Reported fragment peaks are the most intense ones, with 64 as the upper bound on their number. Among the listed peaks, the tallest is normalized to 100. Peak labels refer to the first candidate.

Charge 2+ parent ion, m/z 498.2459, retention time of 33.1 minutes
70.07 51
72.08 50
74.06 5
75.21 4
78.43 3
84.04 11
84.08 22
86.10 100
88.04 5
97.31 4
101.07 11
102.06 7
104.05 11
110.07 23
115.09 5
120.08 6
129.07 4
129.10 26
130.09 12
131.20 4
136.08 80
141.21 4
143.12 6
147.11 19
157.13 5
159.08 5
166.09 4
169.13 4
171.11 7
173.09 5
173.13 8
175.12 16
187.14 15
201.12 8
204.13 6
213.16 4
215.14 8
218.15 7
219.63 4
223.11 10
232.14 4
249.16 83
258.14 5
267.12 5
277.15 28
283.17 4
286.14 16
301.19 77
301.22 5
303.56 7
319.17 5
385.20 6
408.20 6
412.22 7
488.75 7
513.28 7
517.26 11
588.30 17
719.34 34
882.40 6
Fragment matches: 86.10 (immonium L/I) | 249.16 (a(2)) | 136.08 (immonium Y) | 301.19 (y(3)) | 70.07 (immonium P) | 719.34 (y(7)) | 277.15 (b(2)) | 129.10 (y(1)-H2O) | 84.08 (immonium K-NH3) | 147.11 (y(1)) | 588.30 (y(6)) | 286.14 (y(6)-NH3++) | 130.09 (y(1)-NH3) | 84.04 (immonium E-H2O) | 104.05 (immonium M) | 517.26 (y(5)) | 412.22 (y(4)-H2O) | 102.06 (immonium E) | 408.20 (b(3)) | 204.13 (y(2)) | 882.40 (y(8)) | 159.08 (AS internal) | 283.17 (y(3)-H2O)
Putative peptide: LYMASEPGK (0.99)
Formula: C44H70N10O14S | Calculated monoisotopic mass: 994.4794 Da | Explained intensity: 69% | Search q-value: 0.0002

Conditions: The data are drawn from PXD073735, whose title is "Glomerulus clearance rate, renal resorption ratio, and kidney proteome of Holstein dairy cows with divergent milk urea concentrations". The sample under study is from Bos taurus. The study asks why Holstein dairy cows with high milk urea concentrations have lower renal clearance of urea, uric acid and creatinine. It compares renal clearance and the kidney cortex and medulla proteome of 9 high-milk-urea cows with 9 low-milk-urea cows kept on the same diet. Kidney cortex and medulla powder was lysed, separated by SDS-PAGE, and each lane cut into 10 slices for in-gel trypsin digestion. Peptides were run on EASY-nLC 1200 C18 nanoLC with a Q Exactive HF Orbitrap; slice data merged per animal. Conditions of this sample: strain: German Holstein; material: kidney cortex and medulla; medium: total mixed ration, 15% crude protein. Digestion: trypsin. The measurements were made on Q Exactive HF.